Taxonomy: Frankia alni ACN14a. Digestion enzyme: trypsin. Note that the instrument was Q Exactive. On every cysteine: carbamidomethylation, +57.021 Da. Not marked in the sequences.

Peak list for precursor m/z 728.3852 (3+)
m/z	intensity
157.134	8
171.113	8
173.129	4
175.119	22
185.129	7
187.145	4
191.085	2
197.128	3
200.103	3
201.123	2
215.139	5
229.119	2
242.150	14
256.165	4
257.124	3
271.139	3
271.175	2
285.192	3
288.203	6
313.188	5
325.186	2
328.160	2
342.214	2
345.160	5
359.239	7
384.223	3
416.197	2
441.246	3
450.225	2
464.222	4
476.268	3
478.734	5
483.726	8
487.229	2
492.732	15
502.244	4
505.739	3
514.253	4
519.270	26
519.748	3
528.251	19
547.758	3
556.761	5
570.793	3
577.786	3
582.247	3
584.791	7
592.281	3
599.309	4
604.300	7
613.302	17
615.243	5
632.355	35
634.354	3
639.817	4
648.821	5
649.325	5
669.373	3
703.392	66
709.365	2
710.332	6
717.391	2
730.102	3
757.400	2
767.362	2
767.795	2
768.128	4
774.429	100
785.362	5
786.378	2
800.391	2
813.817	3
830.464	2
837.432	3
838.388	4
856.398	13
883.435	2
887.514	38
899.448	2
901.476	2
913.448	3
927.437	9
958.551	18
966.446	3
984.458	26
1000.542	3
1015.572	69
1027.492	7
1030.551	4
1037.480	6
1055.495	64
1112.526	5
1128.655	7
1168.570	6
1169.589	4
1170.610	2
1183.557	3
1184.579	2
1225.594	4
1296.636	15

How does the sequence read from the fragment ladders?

Precursor at m/z 728.3852 and 3+, hence neutral mass 2182.134 Da.

y series read C-terminus first; origin at water plus a proton (19.018):
y1 175.119: +156.101 = R
y2 288.203: +113.084 = L/I
y3 359.239: +71.036 = A
y4 519.270: +160.031 = C(+57.02)
y5 632.355: +113.085 = L/I
y6 703.392: +71.037 = A
y7 774.429: +71.037 = A
y8 887.514: +113.085 = L/I
y9 958.551: +71.037 = A
y10 1015.572: +57.021 = G
y11 1128.655: +113.083 = L/I
MH+ minus the last y ion: 1054.49 = an unassigned stretch

Beginning at a proton (1.007), read the b ions from the N-terminus:
b ion 785.362: +784.355 = an unassigned stretch
b ion 856.398: +71.036 = A
b ion 927.437: +71.039 = A
b ion 984.458: +57.021 = G
b ion 1055.495: +71.037 = A
b ion 1168.570: +113.075 = L/I
b ion 1225.594: +57.024 = G
b ion 1296.636: +71.042 = A

These steps get as far as {784.355}AAGALGALAALCALR, leaving the gaps open. L is written for L/I.

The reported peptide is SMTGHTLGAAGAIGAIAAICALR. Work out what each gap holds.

Gap 784.355 -> SMTGHTLG (784.354)
Whole peptide: calculated 2182.135 Da, measured 2182.134.

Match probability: 99%
Peaks accounted for:
157.134 int AI-CO
171.113 int LG
175.119 y1
185.129 int AI
187.145 int TL-CO
191.085 a2
197.128 int TL-H2O
200.103 int GAA
215.139 int TL
242.150 int LGA
256.165 int AIA
257.124 int GAAG
271.139 int AAGA
271.175 y2-NH3
288.203 y2
313.188 int LGAA
342.214 y3-NH3
345.160 int AIC
359.239 y3
416.197 int AAIC
464.222 b10(2+)
483.726 b11-H2O(2+)
492.732 b11(2+)
502.244 y4-NH3
519.270 y4
528.251 b12(2+)
584.791 b13(2+)
604.300 b14-H2O(2+)
613.302 b14(2+)
632.355 y5
639.817 b15-H2O(2+)
648.821 b15(2+)
649.325 b15(2+) isotope
703.392 y6
710.332 b7-H2O
757.400 y7-NH3
774.429 y7
785.362 b8
838.388 b9-H2O
856.398 b9
887.514 y8
927.437 b10
958.551 y9
966.446 b11-H2O
984.458 b11
1015.572 y10
1037.480 b12-H2O
1055.495 b12
1128.655 y11
1168.570 b13
1225.594 b14
1296.636 b15